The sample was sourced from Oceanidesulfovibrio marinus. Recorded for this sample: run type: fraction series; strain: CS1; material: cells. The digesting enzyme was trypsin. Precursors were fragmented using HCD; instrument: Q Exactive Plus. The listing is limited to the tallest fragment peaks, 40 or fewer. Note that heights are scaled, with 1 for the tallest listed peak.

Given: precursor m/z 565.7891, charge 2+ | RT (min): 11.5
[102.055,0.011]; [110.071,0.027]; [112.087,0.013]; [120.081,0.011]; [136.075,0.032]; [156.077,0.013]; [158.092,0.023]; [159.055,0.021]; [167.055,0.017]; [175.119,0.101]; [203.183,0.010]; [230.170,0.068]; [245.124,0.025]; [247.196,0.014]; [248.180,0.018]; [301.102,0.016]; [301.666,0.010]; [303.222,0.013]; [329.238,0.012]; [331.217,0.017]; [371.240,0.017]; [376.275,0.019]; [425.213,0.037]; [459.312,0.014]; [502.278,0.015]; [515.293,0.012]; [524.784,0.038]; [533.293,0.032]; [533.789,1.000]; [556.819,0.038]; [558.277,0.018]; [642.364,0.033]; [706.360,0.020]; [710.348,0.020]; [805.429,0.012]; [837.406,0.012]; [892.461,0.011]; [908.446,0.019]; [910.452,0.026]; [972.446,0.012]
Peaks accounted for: 175.119 y_1, 425.213 y_3, 331.217 b_1, 706.360 b_4, 158.092 y_1-NH3, 245.124 y_2-NH3, 642.364 b_4-CH4SO, 805.429 b_5-CH4SO, 892.461 b_6-CH4SO, 303.222 a_1, 533.789 precursor-CH4SO 2+, 102.055 E immonium, 112.087 R-NH3 immonium, 136.075 Y immonium, 230.170 tag ion
Potential peptides:
1) (tmt)-TM(ox)VEYSR | 0.90
Modified residues: a TMT 6/10/11-plex tag on the N-terminus and oxidation on M2
Precursor error: -0.4 ppm
Intensity explained: 75%
Bonds covered: 3 of 6